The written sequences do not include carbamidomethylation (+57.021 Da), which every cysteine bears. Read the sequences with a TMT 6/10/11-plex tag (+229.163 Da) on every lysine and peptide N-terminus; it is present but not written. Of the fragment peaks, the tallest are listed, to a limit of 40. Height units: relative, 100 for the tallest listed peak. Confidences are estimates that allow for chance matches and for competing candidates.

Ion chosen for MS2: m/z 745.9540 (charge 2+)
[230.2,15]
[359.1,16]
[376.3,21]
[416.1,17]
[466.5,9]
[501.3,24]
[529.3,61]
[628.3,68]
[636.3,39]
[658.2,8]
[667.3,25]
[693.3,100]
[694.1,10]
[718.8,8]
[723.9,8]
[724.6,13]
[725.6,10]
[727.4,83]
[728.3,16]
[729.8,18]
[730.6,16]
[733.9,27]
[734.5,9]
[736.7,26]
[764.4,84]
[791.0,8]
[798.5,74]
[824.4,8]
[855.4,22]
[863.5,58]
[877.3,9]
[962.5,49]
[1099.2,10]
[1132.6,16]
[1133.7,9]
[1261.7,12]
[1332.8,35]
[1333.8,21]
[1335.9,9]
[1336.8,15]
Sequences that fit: {"EGIVVAGPYK": "99%"}
Calculated monoisotopic mass: 1489.8910 Da; Explained intensity: 72%; Bond coverage: 8 of 9; Source protein: Dolichyl-diphosphooligosaccharide--protein glycosyltransferase subunit 1 (PAPYR_1777, A0ABQ8UTC9); Residues: 228-237
Peak annotations: 359.1: b(1); 376.3: y(1); 416.1: b(2); 501.3: a(3); 529.3: b(3); 628.3: b(4); 636.3: y(3); 693.3: y(4); 727.4: b(5); 728.3: b(5) isotope; 736.7: p-H2O++; 764.4: y(5); 798.5: b(6); 855.4: b(7); 863.5: y(6); 962.5: y(7); 1132.6: y(9); 1133.7: y(9) isotope

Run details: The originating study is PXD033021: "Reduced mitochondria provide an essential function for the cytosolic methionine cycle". Source species: Paratrimastix pyriformis. Sample conditions: material: cells; tmt channels: differential centrifugation subcellular fractions (LOPIT). Peptides were generated by digestion with trypsin. Precursors were fragmented using CID; instrument: Orbitrap Fusion. Fragment m/z values are accurate only to about 0.5.